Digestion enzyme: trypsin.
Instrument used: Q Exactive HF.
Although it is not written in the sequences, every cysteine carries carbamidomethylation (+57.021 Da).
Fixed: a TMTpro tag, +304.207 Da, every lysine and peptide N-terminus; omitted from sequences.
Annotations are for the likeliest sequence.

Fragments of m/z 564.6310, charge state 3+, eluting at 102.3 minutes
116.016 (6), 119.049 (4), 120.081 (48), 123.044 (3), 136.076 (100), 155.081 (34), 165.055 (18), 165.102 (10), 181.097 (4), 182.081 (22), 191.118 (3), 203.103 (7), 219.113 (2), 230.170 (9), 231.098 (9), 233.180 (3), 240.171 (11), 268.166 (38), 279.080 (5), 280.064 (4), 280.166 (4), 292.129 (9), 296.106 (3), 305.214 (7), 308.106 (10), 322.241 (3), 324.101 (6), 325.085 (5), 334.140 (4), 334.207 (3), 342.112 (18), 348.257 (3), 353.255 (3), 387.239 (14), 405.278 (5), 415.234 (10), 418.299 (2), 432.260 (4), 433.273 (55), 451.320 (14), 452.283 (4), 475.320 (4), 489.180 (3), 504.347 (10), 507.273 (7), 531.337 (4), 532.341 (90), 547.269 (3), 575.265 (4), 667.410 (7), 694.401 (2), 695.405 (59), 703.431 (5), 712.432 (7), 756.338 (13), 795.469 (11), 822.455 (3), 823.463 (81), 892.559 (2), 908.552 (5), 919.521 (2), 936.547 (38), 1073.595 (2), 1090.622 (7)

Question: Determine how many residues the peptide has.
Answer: 11 amino acid residues.

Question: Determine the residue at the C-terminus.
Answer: Tyrosine (Y).

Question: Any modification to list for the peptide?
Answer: No, there is none to report.

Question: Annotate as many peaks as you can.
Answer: 182.081: y1, 342.112: y2, 489.180: y3, 756.338: y6, 433.273: b1, 532.341: b2, 695.405: b3, 823.463: b4, 936.547: b5, 1090.622: b7, 324.101: y2-H2O, 919.521: b5-NH3, 1073.595: b7-NH3, 405.278: a1, 504.347: a2, 667.410: a3, 795.469: a4, 908.552: a5, 155.081: int. PG, 268.166: int. LPG, 292.129: int. YQ, 308.106: int. FC, 415.234: int. PGLF, 575.265: int. PGLFC, 120.081: imm. F, 136.076: imm. Y, 305.214: whole tag

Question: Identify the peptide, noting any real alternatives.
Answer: QVYQLPGLFCY, 99%

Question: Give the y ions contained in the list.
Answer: y1, y2, y3 and y6.

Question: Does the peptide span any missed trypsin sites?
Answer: Missed cleavages: none.